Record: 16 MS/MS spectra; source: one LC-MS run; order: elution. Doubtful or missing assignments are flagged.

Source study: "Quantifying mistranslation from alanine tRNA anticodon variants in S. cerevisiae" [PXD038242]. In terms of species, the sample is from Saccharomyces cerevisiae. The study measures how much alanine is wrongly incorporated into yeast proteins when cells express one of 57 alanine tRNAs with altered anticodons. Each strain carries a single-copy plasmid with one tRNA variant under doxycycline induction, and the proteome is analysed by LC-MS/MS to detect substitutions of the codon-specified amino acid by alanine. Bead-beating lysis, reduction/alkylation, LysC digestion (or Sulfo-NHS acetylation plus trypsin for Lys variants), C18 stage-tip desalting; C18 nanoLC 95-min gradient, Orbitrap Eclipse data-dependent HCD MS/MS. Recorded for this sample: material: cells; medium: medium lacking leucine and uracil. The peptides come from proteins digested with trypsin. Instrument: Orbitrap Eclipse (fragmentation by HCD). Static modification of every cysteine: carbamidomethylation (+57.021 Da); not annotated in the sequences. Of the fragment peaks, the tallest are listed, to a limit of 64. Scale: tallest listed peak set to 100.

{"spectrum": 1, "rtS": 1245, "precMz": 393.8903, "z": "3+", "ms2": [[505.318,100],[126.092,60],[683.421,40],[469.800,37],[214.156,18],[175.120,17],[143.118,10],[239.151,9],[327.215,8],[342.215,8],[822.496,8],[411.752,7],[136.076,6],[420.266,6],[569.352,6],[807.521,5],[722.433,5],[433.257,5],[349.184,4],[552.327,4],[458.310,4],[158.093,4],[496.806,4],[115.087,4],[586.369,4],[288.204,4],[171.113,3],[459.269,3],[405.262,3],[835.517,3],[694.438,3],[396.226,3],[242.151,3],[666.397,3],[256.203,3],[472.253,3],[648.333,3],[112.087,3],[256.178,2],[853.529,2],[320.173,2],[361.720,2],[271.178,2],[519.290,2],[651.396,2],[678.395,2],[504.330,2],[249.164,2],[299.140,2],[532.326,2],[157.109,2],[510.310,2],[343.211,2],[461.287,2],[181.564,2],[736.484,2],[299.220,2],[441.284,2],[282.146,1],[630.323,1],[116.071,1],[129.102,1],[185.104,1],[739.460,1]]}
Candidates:
1. RYLVEK[Acetyl]SSR | strong, 90%
Chemical formula: C51H86N16O16
Cleavages seen: 6 of 8
Labelled peaks: 175.12 -> y1 | 349.18 -> y3 | 519.29 -> y4 | 648.33 -> y5 | 320.17 -> b2 | 433.26 -> b3 | 532.33 -> b4 | 157.11 -> y1-H2O | 158.09 -> y1-NH3 | 630.32 -> y5-H2O | 405.26 -> a3 | 504.33 -> a4 | 112.09 -> immonium R-NH3 | 126.09 -> immonium K(ac)-NH3 | 136.08 -> immonium Y | 143.12 -> immonium K(ac)

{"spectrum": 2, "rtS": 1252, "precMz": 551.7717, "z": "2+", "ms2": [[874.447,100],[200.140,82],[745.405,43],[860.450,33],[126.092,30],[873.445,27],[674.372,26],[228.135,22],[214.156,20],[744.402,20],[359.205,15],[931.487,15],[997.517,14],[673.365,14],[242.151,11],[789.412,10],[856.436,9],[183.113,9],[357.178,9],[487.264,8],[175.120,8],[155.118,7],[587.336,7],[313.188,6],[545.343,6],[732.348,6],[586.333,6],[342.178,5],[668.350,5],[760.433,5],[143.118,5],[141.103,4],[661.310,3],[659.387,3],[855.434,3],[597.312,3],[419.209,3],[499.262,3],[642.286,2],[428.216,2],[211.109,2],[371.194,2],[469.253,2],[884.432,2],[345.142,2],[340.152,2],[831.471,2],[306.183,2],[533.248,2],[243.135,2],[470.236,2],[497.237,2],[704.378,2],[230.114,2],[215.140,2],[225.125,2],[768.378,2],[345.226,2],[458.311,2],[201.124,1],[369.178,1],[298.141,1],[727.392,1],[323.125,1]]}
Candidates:
1. [Acetyl]-SAK[Acetyl]AQNPM[Oxidation]R | strong, 90%
Chemical formula: C44H75N15O16S
Cleavages seen: 5 of 8
Labelled peaks: 175.12 -> y1 | 419.21 -> y3 | 533.25 -> y4 | 661.31 -> y5 | 732.35 -> y6 | 371.19 -> b3 | 469.25 -> y4-CH4SO | 597.31 -> y5-CH4SO | 668.35 -> y6-CH4SO | 126.09 -> immonium K(ac)-NH3 | 143.12 -> immonium K(ac)

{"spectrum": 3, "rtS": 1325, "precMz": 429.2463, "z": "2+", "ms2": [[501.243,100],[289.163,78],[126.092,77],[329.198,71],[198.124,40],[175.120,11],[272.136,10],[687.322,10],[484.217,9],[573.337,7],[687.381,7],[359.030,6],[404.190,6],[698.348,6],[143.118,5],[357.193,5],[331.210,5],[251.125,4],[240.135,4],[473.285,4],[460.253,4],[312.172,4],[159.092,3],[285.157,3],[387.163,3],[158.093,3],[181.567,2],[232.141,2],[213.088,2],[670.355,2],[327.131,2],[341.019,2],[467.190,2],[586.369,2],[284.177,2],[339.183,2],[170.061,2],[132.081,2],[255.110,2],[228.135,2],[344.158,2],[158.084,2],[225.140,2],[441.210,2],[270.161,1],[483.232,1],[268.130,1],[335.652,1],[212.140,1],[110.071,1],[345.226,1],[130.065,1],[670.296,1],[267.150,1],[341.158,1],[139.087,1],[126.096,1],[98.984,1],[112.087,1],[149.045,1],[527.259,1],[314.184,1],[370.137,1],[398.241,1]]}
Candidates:
1. K[Acetyl]NLEVGR | strong, 90%
Chemical formula: C36H64N12O12
Cleavages seen: 6 of 6
Labelled peaks: 175.12 -> y1 | 232.14 -> y2 | 331.21 -> y3 | 460.25 -> y4 | 573.34 -> y5 | 687.38 -> y6 | 285.16 -> b2 | 398.24 -> b3 | 158.09 -> y1-NH3 | 314.18 -> y3-NH3 | 670.36 -> y6-NH3 | 268.13 -> b2-NH3 | 143.12 -> a1 | 112.09 -> immonium R-NH3 | 126.09 -> immonium K(ac)-NH3

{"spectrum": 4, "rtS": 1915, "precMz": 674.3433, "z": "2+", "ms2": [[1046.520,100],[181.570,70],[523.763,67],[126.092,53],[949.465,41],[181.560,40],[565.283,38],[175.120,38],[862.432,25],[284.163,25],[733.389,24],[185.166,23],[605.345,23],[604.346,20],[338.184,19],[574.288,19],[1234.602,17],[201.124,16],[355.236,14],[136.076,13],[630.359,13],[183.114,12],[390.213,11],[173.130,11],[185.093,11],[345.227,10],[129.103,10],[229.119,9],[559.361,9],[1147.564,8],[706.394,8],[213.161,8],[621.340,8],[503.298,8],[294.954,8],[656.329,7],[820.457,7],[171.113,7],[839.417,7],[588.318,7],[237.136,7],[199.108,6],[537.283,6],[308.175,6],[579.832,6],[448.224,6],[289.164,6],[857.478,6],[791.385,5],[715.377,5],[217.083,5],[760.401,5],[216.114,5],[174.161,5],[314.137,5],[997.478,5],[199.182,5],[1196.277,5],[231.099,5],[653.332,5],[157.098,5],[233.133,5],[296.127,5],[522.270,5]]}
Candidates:
1. ISTPSEETLTNR | very strong, 99%
Chemical formula: C55H94N16O23
Cleavages seen: 11 of 11
Labelled peaks: 175.12 -> y1 | 289.16 -> y2 | 390.21 -> y3 | 503.30 -> y4 | 604.35 -> y5 | 733.39 -> y6 | 862.43 -> y7 | 949.47 -> y8 | 1046.52 -> y9 | 523.76 -> y9++ | 1147.56 -> y10 | 574.29 -> y10++ | 1234.60 -> y11 | 201.12 -> b2 | 715.38 -> y6-H2O | 565.28 -> y10-H2O++ | 183.11 -> b2-H2O | 284.16 -> b3-H2O | 173.13 -> a2 | 157.10 -> int. PS-CO | 171.11 -> int. TP-CO | 185.09 -> int. PS | 199.11 -> int. TP | 217.08 -> int. SE | 231.10 -> int. ET | 296.13 -> int. PSE-H2O | 314.14 -> int. PSE

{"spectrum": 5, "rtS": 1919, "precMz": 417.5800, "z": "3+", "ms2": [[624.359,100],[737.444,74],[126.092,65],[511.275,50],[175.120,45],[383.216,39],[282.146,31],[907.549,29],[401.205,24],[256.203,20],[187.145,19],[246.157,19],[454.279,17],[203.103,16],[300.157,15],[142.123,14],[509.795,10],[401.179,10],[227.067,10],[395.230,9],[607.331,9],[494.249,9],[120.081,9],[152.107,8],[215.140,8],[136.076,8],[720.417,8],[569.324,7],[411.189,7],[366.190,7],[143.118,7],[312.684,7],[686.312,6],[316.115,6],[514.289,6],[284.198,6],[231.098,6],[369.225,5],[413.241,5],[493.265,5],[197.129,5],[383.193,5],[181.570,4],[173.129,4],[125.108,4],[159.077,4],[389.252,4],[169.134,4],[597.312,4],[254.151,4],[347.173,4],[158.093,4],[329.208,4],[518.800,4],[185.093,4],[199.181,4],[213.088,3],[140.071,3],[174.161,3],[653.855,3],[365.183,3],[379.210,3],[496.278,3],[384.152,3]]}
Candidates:
1. LTEK[Acetyl]ILQHAR | very strong, 99%
Chemical formula: C55H95N17O16
Cleavages seen: 9 of 9
Labelled peaks: 175.12 -> y1 | 246.16 -> y2 | 383.22 -> y3 | 511.28 -> y4 | 624.36 -> y5 | 312.68 -> y5++ | 737.44 -> y6 | 369.23 -> y6++ | 907.55 -> y7 | 454.28 -> y7++ | 518.80 -> y8++ | 569.32 -> y9++ | 215.14 -> b2 | 514.29 -> b4 | 158.09 -> y1-NH3 | 366.19 -> y3-NH3 | 493.27 -> y4-H2O | 494.25 -> y4-NH3 | 607.33 -> y5-NH3 | 720.42 -> y6-NH3 | 509.80 -> y8-H2O++ | 197.13 -> b2-H2O | 496.28 -> b4-H2O | 187.15 -> a2 | 203.10 -> int. TE-CO | 213.09 -> int. TE-H2O | 231.10 -> int. TE | 256.20 -> int. K[Acetyl]I-CO | 282.15 -> int. EK[Acetyl]-H2O | 284.20 -> int. K[Acetyl]I | 300.16 -> int. EK[Acetyl] | 379.21 -> int. LQH | 383.19 -> int. TEK[Acetyl]-H2O | 395.23 -> int. EK[Acetyl]I-H2O | 401.21 -> int. TEK[Acetyl] | 413.24 -> int. EK[Acetyl]I | 126.09 -> immonium K(ac)-NH3 | 143.12 -> immonium K(ac)

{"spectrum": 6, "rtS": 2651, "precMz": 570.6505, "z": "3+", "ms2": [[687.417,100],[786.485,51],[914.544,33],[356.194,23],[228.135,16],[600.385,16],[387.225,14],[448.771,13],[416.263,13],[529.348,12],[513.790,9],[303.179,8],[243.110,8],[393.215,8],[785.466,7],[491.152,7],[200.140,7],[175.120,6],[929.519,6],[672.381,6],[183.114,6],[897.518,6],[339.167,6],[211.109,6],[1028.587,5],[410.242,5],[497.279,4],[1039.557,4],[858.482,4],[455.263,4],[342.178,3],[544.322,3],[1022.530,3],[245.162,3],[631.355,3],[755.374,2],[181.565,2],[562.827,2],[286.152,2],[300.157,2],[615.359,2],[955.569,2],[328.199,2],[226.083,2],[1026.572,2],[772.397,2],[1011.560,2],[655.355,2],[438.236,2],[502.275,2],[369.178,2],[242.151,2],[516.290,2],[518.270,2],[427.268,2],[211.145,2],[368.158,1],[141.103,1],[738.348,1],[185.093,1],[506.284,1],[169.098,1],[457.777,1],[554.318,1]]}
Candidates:
1. QQQEQLK[Acetyl]LQQLQR | strong, 90%
Chemical formula: C72H124N24O24
Cleavages seen: 7 of 12
Labelled peaks: 175.12 -> y1 | 303.18 -> y2 | 416.26 -> y3 | 544.32 -> y4 | 672.38 -> y5 | 785.47 -> y6 | 955.57 -> y7 | 755.37 -> b6 | 286.15 -> y2-NH3 | 655.36 -> y5-NH3 | 368.16 -> b3-NH3 | 738.35 -> b6-NH3

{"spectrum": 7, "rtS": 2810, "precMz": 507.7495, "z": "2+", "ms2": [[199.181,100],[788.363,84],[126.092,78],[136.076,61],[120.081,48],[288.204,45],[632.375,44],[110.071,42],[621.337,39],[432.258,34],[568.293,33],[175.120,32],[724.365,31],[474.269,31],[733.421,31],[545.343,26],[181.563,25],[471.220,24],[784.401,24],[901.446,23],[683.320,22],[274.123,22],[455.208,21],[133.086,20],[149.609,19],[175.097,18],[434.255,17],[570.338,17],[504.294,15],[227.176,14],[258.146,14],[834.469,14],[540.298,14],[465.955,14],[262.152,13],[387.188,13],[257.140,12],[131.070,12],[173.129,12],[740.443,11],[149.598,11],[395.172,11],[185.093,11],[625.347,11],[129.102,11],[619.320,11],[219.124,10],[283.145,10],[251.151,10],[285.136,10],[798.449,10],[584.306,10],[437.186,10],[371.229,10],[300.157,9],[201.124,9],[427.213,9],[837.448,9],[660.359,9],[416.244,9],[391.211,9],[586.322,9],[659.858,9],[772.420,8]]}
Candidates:
1. ETYFADLR | very strong, 99%
Chemical formula: C46H67N11O15
Cleavages seen: 5 of 7
Labelled peaks: 175.12 -> y1 | 288.20 -> y2 | 474.27 -> y4 | 621.34 -> y5 | 784.40 -> y6 | 120.08 -> immonium F | 136.08 -> immonium Y

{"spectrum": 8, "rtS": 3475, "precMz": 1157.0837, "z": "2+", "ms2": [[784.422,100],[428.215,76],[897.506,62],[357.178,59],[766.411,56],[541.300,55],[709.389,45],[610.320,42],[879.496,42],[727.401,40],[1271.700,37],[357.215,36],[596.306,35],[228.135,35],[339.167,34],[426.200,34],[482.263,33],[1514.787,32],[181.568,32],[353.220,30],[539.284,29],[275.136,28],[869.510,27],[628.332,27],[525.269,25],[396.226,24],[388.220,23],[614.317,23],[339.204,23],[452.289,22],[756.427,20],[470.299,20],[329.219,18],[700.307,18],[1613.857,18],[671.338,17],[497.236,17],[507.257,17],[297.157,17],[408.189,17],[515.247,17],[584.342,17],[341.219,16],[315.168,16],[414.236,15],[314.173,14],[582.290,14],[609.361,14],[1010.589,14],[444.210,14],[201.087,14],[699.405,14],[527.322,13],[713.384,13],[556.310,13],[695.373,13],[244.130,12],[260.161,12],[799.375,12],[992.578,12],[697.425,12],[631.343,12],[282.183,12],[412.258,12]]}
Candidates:
1. DGGYK[Acetyl]HVNEPTAIASLQDTVR | weak, 60%
Labelled peaks: 1271.70 -> y12 | 1514.79 -> y14 | 1613.86 -> y15 | 700.31 -> b6 | 799.38 -> b7

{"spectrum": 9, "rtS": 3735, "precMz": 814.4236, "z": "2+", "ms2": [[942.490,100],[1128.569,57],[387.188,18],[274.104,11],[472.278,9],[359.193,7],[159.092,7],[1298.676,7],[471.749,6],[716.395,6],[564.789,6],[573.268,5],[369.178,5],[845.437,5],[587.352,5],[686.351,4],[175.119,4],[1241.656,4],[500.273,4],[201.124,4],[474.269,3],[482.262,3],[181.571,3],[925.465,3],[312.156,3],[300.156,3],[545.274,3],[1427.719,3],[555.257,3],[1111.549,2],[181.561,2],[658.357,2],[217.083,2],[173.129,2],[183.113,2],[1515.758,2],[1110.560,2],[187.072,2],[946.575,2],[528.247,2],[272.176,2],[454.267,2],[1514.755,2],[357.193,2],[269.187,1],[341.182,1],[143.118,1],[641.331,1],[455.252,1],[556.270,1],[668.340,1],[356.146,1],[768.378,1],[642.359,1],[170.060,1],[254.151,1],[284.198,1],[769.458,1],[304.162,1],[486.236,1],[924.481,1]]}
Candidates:
1. ISEGIWPEEIK[Acetyl]ER | very strong, 99%
Chemical formula: C73H114N18O24
Cleavages seen: 12 of 12
Labelled peaks: 175.12 -> y1 | 304.16 -> y2 | 474.27 -> y3 | 587.35 -> y4 | 716.40 -> y5 | 845.44 -> y6 | 942.49 -> y7 | 471.75 -> y7++ | 1128.57 -> y8 | 564.79 -> y8++ | 1241.66 -> y9 | 1298.68 -> y10 | 1427.72 -> y11 | 1514.76 -> y12 | 201.12 -> b2 | 387.19 -> b4 | 500.27 -> b5 | 686.35 -> b6 | 924.48 -> y7-H2O | 925.47 -> y7-NH3 | 1110.56 -> y8-H2O | 1111.55 -> y8-NH3 | 556.27 -> y8-NH3++ | 641.33 -> y10-NH3++ | 183.11 -> b2-H2O | 312.16 -> b3-H2O | 369.18 -> b4-H2O | 482.26 -> b5-H2O | 668.34 -> b6-H2O | 173.13 -> a2 | 359.19 -> a4 | 472.28 -> a5 | 658.36 -> a6 | 187.07 -> int. EG | 217.08 -> int. SE | 274.10 -> int. SEG | 284.20 -> int. IK[Acetyl] | 300.16 -> int. K[Acetyl]E | 356.15 -> int. PEE | 357.19 -> int. GIW | 486.24 -> int. EGIW | 768.38 -> int. PEEIK[Acetyl]E | 143.12 -> immonium K(ac) | 159.09 -> immonium W | 1515.76 -> y12 M+1

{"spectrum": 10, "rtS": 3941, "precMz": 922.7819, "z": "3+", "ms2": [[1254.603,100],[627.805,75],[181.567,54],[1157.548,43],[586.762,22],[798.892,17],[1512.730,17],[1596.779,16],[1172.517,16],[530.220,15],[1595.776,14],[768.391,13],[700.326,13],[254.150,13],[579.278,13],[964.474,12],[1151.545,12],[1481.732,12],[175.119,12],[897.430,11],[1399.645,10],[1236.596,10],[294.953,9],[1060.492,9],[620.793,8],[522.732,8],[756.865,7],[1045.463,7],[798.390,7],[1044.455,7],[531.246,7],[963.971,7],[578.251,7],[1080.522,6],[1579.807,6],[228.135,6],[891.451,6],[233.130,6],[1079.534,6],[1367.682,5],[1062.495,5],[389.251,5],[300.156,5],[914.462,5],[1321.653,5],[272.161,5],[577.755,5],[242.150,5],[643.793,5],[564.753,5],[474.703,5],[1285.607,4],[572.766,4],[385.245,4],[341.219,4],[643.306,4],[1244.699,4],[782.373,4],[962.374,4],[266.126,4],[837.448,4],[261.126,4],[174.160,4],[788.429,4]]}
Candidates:
1. LPSSHTCFNQLNLPPYESYETLR | very strong, 99%
Chemical formula: C123H184N32O39S
Cleavages seen: 11 of 22
Labelled peaks: 175.12 -> y1 | 389.25 -> y3 | 768.39 -> y6 | 897.43 -> y7 | 1060.49 -> y8 | 1157.55 -> y9 | 579.28 -> y9++ | 1254.60 -> y10 | 627.81 -> y10++ | 1367.68 -> y11 | 1481.73 -> y12 | 1044.46 -> b9 | 522.73 -> b9++ | 1172.52 -> b10 | 586.76 -> b10++ | 1285.61 -> b11 | 643.31 -> b11++ | 1399.65 -> b12 | 700.33 -> b12++ | 1512.73 -> b13 | 756.87 -> b13++ | 1236.60 -> y10-H2O | 577.76 -> b10-H2O++ | 578.25 -> b10-NH3++ | 228.14 -> int. LN | 233.13 -> int. PY-CO | 242.15 -> int. QL | 261.13 -> int. PY | 341.22 -> int. LNL | 1045.46 -> b9 M+1

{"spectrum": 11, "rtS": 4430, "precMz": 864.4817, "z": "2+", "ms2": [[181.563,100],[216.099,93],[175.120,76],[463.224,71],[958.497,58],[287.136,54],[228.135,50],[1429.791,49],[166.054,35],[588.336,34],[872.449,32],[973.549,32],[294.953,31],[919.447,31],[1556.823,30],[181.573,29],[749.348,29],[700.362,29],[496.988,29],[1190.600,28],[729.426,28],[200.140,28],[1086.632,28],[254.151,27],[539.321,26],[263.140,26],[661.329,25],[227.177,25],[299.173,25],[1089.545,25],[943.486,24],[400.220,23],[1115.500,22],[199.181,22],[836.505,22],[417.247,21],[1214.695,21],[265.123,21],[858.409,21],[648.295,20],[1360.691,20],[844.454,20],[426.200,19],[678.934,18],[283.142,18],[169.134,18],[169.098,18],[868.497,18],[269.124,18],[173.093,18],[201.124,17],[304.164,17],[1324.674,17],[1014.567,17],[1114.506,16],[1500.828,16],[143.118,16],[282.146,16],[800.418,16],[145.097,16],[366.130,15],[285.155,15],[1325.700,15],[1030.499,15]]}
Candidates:
1. NLASQQLCK[Acetyl]LLIER | very strong, 99%
Chemical formula: C74H130N22O23S
Cleavages seen: 8 of 13
Labelled peaks: 175.12 -> y1 | 304.16 -> y2 | 417.25 -> y3 | 973.55 -> y7 | 1086.63 -> y8 | 1214.70 -> y9 | 1429.79 -> y11 | 1500.83 -> y12 | 228.14 -> b2 | 299.17 -> b3 | 287.14 -> y2-NH3 | 400.22 -> y3-NH3 | 282.15 -> b3-NH3 | 200.14 -> a2 | 143.12 -> immonium K(ac)

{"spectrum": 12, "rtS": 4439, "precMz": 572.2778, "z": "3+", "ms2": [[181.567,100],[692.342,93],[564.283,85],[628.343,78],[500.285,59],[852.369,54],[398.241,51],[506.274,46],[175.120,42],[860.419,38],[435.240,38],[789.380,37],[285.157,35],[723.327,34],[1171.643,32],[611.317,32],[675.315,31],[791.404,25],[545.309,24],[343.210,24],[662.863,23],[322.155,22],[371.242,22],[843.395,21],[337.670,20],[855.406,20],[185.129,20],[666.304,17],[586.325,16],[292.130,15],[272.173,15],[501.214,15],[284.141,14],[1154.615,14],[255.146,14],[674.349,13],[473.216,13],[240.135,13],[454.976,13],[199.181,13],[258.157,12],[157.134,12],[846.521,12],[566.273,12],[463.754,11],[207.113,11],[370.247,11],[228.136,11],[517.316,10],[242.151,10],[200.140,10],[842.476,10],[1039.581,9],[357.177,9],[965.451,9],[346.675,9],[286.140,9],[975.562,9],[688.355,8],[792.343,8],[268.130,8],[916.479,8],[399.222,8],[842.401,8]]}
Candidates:
1. K[Acetyl]NIFEDAYQEIM[Oxidation]R | strong, 95%
Chemical formula: C75H115N19O25S
Cleavages seen: 11 of 12
Labelled peaks: 175.12 -> y1 | 322.16 -> y2 | 435.24 -> y3 | 564.28 -> y4 | 692.34 -> y5 | 346.68 -> y5++ | 855.41 -> y6 | 285.16 -> b2 | 398.24 -> b3 | 545.31 -> b4 | 674.35 -> b5 | 789.38 -> b6 | 860.42 -> b7 | 258.16 -> y2-CH4SO | 371.24 -> y3-CH4SO | 500.29 -> y4-CH4SO | 628.34 -> y5-CH4SO | 675.32 -> y5-NH3 | 337.67 -> y5-H2O++ | 791.40 -> y6-CH4SO | 268.13 -> b2-NH3 | 842.40 -> b7-H2O | 843.40 -> b7-NH3 | 370.25 -> a3 | 517.32 -> a4 | 566.27 -> precursor-H2O+++ | 200.14 -> int. NI-CO | 228.14 -> int. NI | 292.13 -> int. YQ

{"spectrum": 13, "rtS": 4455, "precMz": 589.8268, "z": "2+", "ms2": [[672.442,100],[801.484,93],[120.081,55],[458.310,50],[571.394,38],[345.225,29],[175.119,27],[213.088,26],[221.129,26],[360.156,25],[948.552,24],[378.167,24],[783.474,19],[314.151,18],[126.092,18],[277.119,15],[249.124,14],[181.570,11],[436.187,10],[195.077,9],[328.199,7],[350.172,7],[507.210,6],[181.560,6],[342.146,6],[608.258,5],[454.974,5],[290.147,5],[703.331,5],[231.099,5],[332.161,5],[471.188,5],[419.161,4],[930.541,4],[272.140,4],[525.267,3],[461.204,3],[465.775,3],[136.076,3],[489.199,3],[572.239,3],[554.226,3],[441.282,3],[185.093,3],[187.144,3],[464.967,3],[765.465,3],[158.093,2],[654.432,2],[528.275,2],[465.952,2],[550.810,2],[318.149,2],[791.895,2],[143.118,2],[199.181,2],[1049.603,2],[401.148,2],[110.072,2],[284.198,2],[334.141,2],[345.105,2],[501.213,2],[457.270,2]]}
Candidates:
1. [Acetyl]-STFETLIK[Acetyl]R | very strong, 99%
Chemical formula: C53H87N13O17
Cleavages seen: 8 of 8
Labelled peaks: 175.12 -> y1 | 345.23 -> y2 | 458.31 -> y3 | 571.39 -> y4 | 672.44 -> y5 | 801.48 -> y6 | 948.55 -> y7 | 1049.60 -> y8 | 231.10 -> b2 | 378.17 -> b3 | 507.21 -> b4 | 608.26 -> b5 | 158.09 -> y1-NH3 | 328.20 -> y2-NH3 | 441.28 -> y3-NH3 | 654.43 -> y5-H2O | 783.47 -> y6-H2O | 930.54 -> y7-H2O | 465.78 -> y7-H2O++ | 213.09 -> b2-H2O | 360.16 -> b3-H2O | 489.20 -> b4-H2O | 703.33 -> b6-H2O | 350.17 -> a3 | 221.13 -> int. TF-CO | 249.12 -> int. TF | 277.12 -> int. FE | 284.20 -> int. IK[Acetyl] | 457.27 -> int. ETLI | 120.08 -> immonium F | 126.09 -> immonium K(ac)-NH3 | 143.12 -> immonium K(ac)

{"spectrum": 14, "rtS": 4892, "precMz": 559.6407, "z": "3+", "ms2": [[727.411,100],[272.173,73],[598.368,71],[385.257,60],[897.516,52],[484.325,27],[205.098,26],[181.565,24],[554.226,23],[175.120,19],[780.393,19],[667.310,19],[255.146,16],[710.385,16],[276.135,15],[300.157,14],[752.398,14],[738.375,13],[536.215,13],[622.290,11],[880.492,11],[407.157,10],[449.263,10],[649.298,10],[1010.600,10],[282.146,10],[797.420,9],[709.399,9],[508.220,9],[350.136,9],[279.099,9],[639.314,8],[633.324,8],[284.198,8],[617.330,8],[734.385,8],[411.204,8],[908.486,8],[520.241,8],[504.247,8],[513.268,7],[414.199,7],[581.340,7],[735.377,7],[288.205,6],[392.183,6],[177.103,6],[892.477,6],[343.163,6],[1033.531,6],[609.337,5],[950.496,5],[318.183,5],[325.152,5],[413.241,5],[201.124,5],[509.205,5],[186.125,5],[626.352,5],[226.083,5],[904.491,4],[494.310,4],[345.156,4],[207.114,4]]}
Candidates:
1. FGAYDLLK[Acetyl]ENVIPR | very strong, 99%
Chemical formula: C78H121N19O22
Cleavages seen: 11 of 13
Labelled peaks: 175.12 -> y1 | 272.17 -> y2 | 385.26 -> y3 | 484.33 -> y4 | 598.37 -> y5 | 727.41 -> y6 | 897.52 -> y7 | 449.26 -> y7++ | 1010.60 -> y8 | 205.10 -> b2 | 276.14 -> b3 | 554.23 -> b5 | 667.31 -> b6 | 780.39 -> b7 | 950.50 -> b8 | 255.15 -> y2-NH3 | 581.34 -> y5-NH3 | 709.40 -> y6-H2O | 710.39 -> y6-NH3 | 880.49 -> y7-NH3 | 536.22 -> b5-H2O | 649.30 -> b6-H2O | 177.10 -> a2 | 639.31 -> a6 | 752.40 -> a7 | 279.10 -> int. YD | 282.15 -> int. K[Acetyl]E-H2O | 284.20 -> int. LK[Acetyl] | 300.16 -> int. K[Acetyl]E | 325.15 -> int. ENV-H2O | 343.16 -> int. ENV | 350.14 -> int. AYD | 392.18 -> int. YDL | 407.16 -> int. GAYD | 413.24 -> int. LK[Acetyl]E | 414.20 -> int. K[Acetyl]EN | 513.27 -> int. K[Acetyl]ENV

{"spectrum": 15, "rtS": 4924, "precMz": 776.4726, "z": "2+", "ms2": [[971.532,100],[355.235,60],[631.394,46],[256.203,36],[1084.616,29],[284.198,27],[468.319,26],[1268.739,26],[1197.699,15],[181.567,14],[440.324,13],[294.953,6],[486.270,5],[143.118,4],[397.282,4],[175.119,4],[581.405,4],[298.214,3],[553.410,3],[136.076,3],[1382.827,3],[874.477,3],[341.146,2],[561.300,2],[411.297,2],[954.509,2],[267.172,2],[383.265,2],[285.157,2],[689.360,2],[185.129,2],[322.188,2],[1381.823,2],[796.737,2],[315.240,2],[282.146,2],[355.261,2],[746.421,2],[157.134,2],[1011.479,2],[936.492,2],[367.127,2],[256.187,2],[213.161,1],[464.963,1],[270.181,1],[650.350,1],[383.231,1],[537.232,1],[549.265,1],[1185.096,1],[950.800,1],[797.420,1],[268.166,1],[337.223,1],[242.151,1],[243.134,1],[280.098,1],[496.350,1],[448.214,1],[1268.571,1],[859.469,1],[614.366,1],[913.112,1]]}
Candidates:
1. K[Acetyl]LAIIPQDPVLFR | very strong, 99%
Chemical formula: C74H122N18O18
Cleavages seen: 10 of 12
Labelled peaks: 175.12 -> y1 | 322.19 -> y2 | 631.39 -> y5 | 746.42 -> y6 | 874.48 -> y7 | 971.53 -> y8 | 486.27 -> y8++ | 1084.62 -> y9 | 1197.70 -> y10 | 1268.74 -> y11 | 1381.82 -> y12 | 284.20 -> b2 | 355.24 -> b3 | 468.32 -> b4 | 581.41 -> b5 | 614.37 -> y5-NH3 | 954.51 -> y8-NH3 | 267.17 -> b2-NH3 | 337.22 -> b3-H2O | 143.12 -> a1 | 256.20 -> a2 | 440.32 -> a4 | 553.41 -> a5 | 157.13 -> int. LA-CO | 185.13 -> int. LA | 213.16 -> int. VL | 298.21 -> int. LAI | 341.15 -> int. PQD | 411.30 -> int. LAII | 650.35 -> int. PQDPVL | 1382.83 -> y12 M+1

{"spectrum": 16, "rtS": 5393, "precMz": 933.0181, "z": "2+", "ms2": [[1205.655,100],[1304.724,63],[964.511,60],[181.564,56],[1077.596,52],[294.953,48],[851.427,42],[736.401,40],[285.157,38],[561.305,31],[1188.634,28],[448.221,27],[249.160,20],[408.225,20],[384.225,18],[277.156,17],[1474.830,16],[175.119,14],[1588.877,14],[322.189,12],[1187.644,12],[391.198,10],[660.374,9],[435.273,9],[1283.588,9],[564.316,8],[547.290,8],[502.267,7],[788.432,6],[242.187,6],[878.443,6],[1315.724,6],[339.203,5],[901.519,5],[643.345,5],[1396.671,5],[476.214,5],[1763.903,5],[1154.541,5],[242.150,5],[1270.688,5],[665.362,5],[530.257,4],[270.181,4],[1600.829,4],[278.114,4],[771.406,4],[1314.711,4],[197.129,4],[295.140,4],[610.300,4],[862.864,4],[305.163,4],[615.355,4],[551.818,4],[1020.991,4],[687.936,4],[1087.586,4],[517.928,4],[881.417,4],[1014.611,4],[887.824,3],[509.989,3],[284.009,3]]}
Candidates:
1. IYNK[Acetyl]VQLLDATEIFR | very strong, 99%
Chemical formula: C86H137N21O25
Cleavages seen: 13 of 14
Labelled peaks: 175.12 -> y1 | 322.19 -> y2 | 435.27 -> y3 | 564.32 -> y4 | 665.36 -> y5 | 736.40 -> y6 | 851.43 -> y7 | 964.51 -> y8 | 1077.60 -> y9 | 1205.66 -> y10 | 1304.72 -> y11 | 1474.83 -> y12 | 1588.88 -> y13 | 277.16 -> b2 | 391.20 -> b3 | 561.31 -> b4 | 660.37 -> b5 | 788.43 -> b6 | 901.52 -> b7 | 305.16 -> y2-NH3 | 547.29 -> y4-NH3 | 1187.64 -> y10-H2O | 1188.63 -> y10-NH3 | 643.35 -> b5-NH3 | 771.41 -> b6-NH3 | 249.16 -> a2 | 242.15 -> int. QL | 242.19 -> int. K[Acetyl]V-CO | 270.18 -> int. K[Acetyl]V | 278.11 -> int. YN | 285.16 -> int. NK[Acetyl] | 384.23 -> int. NK[Acetyl]V | 448.22 -> int. YNK[Acetyl]